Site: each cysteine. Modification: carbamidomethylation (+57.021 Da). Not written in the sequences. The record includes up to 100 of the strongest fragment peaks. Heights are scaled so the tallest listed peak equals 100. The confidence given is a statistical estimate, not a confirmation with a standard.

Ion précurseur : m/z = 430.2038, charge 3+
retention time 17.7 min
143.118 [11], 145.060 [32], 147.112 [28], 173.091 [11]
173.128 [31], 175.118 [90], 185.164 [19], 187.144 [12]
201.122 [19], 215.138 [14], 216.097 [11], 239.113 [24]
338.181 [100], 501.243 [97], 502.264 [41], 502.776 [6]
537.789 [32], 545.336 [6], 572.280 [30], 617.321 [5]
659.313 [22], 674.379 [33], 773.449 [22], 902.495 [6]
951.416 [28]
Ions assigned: [(175.12, "y_1"), (572.28, "y_4"), (659.31, "y_5"), (201.12, "b_2"), (338.18, "b_3"), (501.24, "b_4"), (951.42, "b_8"), (173.13, "a_2"), (239.11, "internal TH")]
Ranked matches:
1. VTHYESAYYR (confidence 0.99)
Elemental formula: C59H81N15O18; Precursor mass error: +0.9 ppm; Order not fixed by the main ion series: V1-T2, A7-Y8
Apparently also in the isolation window: SGAATEVELKER, 3+, precursor 430.56. Ions: b_2 145.06, b_3 216.10, y_4 545.34, y_5 674.38, y_6 773.45, y_7 902.50

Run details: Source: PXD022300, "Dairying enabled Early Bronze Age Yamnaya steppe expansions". Sample details: organism: Homo sapiens; material: dental calculus (ancient). Enzyme used for proteolysis: trypsin. The experiment used Q Exactive HF as its mass spectrometer.